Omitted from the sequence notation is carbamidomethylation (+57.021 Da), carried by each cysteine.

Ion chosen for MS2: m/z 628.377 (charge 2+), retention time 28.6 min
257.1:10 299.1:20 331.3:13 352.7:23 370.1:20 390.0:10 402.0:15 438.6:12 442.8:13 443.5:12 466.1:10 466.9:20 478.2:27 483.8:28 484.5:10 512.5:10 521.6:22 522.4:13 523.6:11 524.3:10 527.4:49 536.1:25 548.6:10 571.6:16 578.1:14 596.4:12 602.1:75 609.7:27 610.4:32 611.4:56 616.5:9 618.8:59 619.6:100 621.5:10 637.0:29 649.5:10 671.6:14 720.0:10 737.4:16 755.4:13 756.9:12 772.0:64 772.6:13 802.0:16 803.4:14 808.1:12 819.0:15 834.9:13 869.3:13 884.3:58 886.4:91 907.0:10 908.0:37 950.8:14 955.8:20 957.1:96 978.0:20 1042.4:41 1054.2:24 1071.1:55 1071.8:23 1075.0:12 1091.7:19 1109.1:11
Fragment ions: y3 = 331.3 | y4 = 402.0 | y6 = 602.1 | y9 = 886.4 | y10 = 957.1 | y11++ = 536.1 | y12++ = 571.6 | b3 = 299.1 | b4 = 370.1 | b5-H2O = 466.1 | b5-NH3 = 466.9 | b8 or y8-NH3 = 755.4 | p-H2O++ = 619.6
Proposed peptides:
1. LANANGLTVAALK, probability 0.99
Molecular formula: C55H98N16O17
Calculated monoisotopic mass: 1254.7296 Da
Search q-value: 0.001
Protein: Peptidoglycan hydrolase (C8U37_109147, A0A2T5IKN3)
Organism: Trichococcus patagoniensis
Order taken from the database: N5-L7, T8-V9, A11-K13

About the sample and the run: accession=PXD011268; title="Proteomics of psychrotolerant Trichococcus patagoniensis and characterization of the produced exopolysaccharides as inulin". This one is from Trichococcus patagoniensis. Sample details: strain: DSM 18806T; material: cells; treatment: growth at 0 °C; extract: French press lysate, in-gel tryptic digest; fraction: gel slice a. The protease here was trypsin. Fragment spectra were generated by CID and measured on LTQ Orbitrap. Fragment m/z values are accurate only to about 0.5.